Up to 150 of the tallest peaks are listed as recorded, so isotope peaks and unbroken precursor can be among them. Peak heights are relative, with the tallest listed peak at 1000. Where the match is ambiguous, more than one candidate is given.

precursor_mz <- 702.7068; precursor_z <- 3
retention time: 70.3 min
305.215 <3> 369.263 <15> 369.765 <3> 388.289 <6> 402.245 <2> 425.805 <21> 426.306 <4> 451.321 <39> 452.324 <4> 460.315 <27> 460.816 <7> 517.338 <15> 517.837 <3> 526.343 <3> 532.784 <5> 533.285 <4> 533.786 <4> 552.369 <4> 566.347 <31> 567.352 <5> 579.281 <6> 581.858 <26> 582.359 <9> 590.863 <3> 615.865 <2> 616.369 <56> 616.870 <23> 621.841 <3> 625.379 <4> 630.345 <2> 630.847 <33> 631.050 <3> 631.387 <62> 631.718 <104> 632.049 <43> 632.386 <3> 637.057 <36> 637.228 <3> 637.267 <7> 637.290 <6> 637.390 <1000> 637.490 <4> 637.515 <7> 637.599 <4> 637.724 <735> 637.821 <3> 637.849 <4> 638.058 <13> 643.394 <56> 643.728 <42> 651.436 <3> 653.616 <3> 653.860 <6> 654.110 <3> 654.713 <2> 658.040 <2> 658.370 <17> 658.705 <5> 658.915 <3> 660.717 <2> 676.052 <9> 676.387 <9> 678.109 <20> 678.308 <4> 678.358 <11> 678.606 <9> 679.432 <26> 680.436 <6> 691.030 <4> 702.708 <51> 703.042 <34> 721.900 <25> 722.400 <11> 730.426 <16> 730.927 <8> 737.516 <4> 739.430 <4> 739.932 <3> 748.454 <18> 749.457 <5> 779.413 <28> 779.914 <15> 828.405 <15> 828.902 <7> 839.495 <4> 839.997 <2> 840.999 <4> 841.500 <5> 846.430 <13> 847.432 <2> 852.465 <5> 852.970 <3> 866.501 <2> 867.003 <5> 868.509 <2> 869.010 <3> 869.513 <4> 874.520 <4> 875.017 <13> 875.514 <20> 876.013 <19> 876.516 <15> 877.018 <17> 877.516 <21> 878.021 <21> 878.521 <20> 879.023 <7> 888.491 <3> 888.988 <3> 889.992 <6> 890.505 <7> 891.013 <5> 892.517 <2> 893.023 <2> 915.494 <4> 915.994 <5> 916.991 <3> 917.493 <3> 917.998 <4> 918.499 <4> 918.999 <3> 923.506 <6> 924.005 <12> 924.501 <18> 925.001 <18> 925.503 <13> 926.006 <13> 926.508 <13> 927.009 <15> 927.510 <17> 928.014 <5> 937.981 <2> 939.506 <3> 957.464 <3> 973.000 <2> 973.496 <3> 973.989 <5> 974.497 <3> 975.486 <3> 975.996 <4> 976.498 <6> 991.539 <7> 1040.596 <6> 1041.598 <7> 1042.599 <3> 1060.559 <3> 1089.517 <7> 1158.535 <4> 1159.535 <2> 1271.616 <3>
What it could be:
1. [TMTpro]-K[TMTpro]LS[Phospho]NES[Phospho]IDK[TMTpro] (prob. 99%)
Mods: a TMTpro tag on the N-terminus, a TMTpro tag on K1, phosphorylation on S3, phosphorylation on S6 and a TMTpro tag on K9 | Formula: C67[13C]21H153N15[15N]6O32P2 | Calculated mass: 2105.0992 Da | Error: -0.3 ppm | Intensity explained: 16% | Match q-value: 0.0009 | Source protein: Uncharacterized protein (PF3D7_1026600, Q8IJD6) | Position in protein: 1186-1194 | Neutral mass: 2105.099 Da
Marked peaks: whole tag = 305.215, b1^2+ = 369.263, b1^2+ isotope = 369.765, b2^2+ = 425.805, b2^2+ isotope = 426.306, y1 = 451.321, y1 isotope = 452.324, b3-H3PO4^2+ = 460.315, b3-H3PO4^2+ isotope = 460.816, b4-H3PO4^2+ = 517.338, b4-H3PO4^2+ isotope = 517.837, y2 = 566.347, y2 isotope = 567.352, b5-H3PO4^2+ = 581.858, b5-H3PO4^2+ isotope = 582.359, b5-H2O^2+ = 621.841, b5^2+ = 630.847, y3 = 679.432, y3 isotope = 680.436, prec^3+ = 702.708, prec^3+ isotope = 703.042, b7-H3PO4^2+ = 721.900, b7-H3PO4^2+ isotope = 722.400, b1 = 737.516, y4-H3PO4 = 748.454, y4-H3PO4 isotope = 749.457, b8-H3PO4^2+ = 779.413, b8-H3PO4^2+ isotope = 779.914, b8^2+ = 828.405, b8^2+ isotope = 828.902, y4 = 846.430, y4 isotope = 847.432, y5-H2O = 957.464, y6-H3PO4 = 991.539, y6 = 1089.517, y7-H3PO4 = 1158.535, y7-H3PO4 isotope = 1159.535, y8-H3PO4 = 1271.616

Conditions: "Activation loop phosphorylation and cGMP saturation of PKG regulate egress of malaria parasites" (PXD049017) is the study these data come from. The sample analysed here came from Plasmodium falciparum 3D7. The digestion used trypsin. Measured on Orbitrap Eclipse (CID).